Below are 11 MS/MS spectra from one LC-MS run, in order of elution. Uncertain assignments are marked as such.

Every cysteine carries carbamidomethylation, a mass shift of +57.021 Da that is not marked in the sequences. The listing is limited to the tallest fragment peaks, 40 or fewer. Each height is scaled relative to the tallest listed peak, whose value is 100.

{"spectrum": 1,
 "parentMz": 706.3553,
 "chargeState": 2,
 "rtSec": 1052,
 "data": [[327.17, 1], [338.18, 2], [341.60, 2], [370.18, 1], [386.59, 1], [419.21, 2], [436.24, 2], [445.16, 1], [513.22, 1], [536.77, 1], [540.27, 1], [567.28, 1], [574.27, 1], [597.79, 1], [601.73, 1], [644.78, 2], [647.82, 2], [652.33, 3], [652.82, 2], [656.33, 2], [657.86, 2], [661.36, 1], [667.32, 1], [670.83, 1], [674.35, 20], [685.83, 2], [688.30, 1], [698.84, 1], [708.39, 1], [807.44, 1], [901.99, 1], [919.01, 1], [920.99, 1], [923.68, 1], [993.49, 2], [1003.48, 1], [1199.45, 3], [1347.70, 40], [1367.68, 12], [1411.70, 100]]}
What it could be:
1. TPGHMEAIRPM(ox)R (weak, 60%)
Labelled peaks: 419.21 y3, 536.77 b10-H2O(2+), 674.35 prec-CH4SO(2+), 993.49 b9, 1411.70 prec

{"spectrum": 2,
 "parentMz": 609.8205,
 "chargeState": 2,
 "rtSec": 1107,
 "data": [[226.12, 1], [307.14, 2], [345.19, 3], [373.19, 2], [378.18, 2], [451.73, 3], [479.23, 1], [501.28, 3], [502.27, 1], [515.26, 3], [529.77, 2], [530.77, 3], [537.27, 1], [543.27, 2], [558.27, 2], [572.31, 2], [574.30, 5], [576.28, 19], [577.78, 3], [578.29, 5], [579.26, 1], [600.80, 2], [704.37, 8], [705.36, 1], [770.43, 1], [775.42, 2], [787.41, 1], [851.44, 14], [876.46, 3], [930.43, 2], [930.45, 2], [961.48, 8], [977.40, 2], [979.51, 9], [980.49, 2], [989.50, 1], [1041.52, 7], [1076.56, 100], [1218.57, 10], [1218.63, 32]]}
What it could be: no peptide assigned

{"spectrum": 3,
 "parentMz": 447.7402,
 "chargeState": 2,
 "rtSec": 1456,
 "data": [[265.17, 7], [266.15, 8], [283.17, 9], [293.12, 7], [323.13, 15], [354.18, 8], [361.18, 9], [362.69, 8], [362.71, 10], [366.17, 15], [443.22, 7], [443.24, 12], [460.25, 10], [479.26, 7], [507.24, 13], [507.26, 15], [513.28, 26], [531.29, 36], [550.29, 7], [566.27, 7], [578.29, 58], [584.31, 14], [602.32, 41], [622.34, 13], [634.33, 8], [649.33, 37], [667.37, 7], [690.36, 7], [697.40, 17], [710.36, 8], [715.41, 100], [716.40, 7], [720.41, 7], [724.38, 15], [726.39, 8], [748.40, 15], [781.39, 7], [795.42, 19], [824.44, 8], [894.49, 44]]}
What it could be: no reliable match

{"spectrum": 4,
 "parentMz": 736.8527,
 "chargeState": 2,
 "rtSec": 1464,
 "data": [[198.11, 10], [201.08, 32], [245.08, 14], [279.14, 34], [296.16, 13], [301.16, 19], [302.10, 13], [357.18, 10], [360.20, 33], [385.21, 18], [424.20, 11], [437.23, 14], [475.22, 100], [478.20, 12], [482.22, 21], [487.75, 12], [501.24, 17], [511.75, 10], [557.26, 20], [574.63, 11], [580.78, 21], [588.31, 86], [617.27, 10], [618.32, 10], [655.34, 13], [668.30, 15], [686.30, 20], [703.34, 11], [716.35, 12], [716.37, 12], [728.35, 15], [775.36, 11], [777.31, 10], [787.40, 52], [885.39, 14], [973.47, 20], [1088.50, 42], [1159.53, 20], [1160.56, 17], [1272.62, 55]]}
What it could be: not identified

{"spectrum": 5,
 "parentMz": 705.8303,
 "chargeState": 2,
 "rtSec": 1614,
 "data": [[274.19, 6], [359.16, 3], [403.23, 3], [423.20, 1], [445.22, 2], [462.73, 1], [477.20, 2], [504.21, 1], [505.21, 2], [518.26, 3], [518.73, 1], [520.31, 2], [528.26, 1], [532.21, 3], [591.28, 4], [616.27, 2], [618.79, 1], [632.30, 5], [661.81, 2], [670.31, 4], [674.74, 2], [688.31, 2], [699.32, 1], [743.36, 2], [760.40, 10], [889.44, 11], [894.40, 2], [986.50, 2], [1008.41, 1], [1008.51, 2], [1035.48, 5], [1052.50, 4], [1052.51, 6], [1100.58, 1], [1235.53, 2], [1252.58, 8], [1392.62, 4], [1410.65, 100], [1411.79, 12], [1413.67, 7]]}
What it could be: none found

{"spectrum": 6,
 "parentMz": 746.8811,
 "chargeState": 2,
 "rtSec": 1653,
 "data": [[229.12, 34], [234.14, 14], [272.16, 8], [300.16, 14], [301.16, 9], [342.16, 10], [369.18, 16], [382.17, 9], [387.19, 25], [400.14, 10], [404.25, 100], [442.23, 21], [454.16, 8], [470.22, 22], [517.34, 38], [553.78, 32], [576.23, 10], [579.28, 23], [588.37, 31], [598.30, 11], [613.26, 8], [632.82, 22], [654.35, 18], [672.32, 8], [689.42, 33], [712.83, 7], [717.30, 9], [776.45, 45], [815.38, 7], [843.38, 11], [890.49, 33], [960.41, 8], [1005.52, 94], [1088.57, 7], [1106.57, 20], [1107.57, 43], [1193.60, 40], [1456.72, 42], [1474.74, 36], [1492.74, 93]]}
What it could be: no peptide assigned

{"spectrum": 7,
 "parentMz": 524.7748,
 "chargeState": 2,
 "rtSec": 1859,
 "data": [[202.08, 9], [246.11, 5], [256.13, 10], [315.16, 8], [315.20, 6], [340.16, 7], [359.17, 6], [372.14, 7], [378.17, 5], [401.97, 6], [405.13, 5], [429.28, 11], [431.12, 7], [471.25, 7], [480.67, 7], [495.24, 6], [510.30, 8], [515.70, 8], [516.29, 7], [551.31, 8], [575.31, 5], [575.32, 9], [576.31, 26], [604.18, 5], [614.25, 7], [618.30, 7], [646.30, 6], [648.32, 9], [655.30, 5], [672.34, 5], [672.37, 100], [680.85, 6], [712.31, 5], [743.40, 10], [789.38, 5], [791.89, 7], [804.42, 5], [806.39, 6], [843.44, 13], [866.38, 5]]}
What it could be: unassigned

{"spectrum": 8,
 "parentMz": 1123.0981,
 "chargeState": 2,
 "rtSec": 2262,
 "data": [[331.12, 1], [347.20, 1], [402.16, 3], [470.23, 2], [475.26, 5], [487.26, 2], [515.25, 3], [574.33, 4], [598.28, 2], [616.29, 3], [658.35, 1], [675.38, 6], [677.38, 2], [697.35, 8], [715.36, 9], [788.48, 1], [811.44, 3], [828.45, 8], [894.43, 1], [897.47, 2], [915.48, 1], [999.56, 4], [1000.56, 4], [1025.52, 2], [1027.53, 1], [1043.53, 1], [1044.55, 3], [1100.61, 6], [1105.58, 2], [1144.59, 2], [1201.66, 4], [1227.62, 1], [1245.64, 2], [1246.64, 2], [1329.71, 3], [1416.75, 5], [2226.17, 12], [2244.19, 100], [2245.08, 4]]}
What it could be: no confident match
Seems to contain ions of: AGGTDITVLSQTTPNITVQTAR/2 at m/z 1122.60, with 347.20 y3, 402.16 b5, 475.26 y4, 515.25 b6, 574.33 y5, 616.29 b7, 675.38 y6, 715.36 b8, 828.45 b9, 915.48 b10, 999.56 y9, 1043.53 b11, 1100.61 y10, 1144.59 b12, 1201.66 y11, 1245.64 b13, 1329.71 y12, 1416.75 y13

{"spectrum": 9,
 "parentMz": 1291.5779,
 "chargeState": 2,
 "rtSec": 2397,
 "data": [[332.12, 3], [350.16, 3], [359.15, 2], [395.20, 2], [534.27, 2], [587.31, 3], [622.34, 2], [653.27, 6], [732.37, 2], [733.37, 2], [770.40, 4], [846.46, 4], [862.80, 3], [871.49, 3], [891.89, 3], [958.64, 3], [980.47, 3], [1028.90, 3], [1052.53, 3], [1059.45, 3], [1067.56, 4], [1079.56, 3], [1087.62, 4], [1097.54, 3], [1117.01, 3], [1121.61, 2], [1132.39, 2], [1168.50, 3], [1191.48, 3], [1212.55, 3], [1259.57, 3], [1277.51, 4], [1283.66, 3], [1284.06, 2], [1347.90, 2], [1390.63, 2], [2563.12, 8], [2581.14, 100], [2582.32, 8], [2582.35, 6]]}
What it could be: unidentified

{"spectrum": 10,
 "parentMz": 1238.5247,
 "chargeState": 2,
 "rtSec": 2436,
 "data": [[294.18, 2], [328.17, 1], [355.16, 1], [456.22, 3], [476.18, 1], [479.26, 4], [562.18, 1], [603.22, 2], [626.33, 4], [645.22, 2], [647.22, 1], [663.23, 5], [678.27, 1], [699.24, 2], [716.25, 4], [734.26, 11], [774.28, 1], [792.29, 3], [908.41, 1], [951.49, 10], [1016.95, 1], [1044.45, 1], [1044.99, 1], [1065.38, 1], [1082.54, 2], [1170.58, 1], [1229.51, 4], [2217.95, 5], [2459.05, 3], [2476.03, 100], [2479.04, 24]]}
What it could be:
1. EEMGDTAPSM(ox)EEAMPEVFGQFK (strong, 90%)
Chemical formula: C105H158N24O39S3 | Share of listed intensity explained: 76% | Protein match: Pyruvate, phosphate dikinase (CCNA_01538, A0A0H3C7L8) | Order not shown by the fragments: M3-D5, P8-M10, E11-A13, P15-V17, G19-Q20, F21-K22
Labelled peaks: 294.18 y2, 479.26 y4, 562.18 b5, 626.33 y5, 645.22 b6-H2O, 663.23 b6, 716.25 b7-H2O, 734.26 b7, 951.49 y8, 1065.38 b10, 1082.54 y9, 1229.51 prec-H2O(2+), 2217.95 y20, 2476.03 prec

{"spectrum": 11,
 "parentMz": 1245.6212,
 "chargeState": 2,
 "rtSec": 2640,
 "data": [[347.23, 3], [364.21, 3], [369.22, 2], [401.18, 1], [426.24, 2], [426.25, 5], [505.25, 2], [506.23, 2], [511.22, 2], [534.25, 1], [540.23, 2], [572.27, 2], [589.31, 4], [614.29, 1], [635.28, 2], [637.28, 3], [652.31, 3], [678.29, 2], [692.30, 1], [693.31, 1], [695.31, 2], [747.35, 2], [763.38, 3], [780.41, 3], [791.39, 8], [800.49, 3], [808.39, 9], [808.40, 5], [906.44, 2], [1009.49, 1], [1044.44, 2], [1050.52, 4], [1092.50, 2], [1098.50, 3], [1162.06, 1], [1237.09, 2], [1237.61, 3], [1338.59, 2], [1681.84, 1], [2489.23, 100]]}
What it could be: unknown
Seems to contain ions of: IGGYNFGVPTYNNSVIGFYGPPR/2 at m/z 1245.12, with 426.25 y4, 589.31 y5, 652.31 b6, 808.40 b8, 1681.84 y15

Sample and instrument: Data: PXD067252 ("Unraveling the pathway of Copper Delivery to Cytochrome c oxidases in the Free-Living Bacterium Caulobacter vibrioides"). Source species: Caulobacter vibrioides NA1000. Sample conditions: strain: NA1000; material: whole cells. The digesting enzyme was trypsin. The mass spectrometer used for acquisition was timsTOF Pro.